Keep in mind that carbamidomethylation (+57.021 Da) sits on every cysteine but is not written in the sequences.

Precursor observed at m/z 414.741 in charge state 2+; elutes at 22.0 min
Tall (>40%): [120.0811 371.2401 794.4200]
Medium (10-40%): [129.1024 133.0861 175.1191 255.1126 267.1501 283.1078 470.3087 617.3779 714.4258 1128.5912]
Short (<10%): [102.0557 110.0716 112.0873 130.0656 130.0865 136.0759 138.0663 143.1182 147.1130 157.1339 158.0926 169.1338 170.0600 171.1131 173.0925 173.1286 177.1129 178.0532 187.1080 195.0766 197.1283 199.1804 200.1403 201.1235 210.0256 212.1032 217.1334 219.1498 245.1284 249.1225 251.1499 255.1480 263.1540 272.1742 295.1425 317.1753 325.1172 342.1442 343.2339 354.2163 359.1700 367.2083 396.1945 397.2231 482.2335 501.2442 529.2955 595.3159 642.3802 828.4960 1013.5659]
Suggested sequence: NPFVPVR (99%)
Formula: C39H61N11O9; Theoretical neutral mass: 827.4654 Da; Explained intensity: 45%; Backbone bonds with an ion: 5 of 6; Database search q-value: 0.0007; Observed mass: 827.467 Da; Order taken from the database: P5-V6
Ion assignments:
| m/z | ion |
|---|---|
| 112.0873 | R-NH3 immonium |
| 120.0811 | F immonium |
| 158.0926 | y1-NH3 |
| 169.1338 | int. VP-CO |
| 175.1191 | y1 |
| 195.0766 | b2-NH3 |
| 197.1283 | int. VP |
| 212.1032 | b2 |
| 217.1334 | int. PF-CO |
| 245.1284 | int. PF |
| 342.1442 | b3-NH3 |
| 354.2163 | y3-NH3 |
| 359.1700 | b3 |
| 371.2401 | y3 |
| 470.3087 | y4 |
| 617.3779 | y5 |
| 714.4258 | y6 |

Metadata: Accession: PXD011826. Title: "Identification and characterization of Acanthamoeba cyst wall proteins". The sample material stems from Acanthamoeba castellanii str. Neff. Proteomic identification of cyst wall proteins of Acanthamoeba castellanii from purified mature cyst walls. Biological replicates were digested in solution or in gel with trypsin or chymotrypsin and analysed by LC-MS/MS to identify lectin families. The sample: strain: Neff; material: purified mature cyst walls. The sample was digested using trypsin.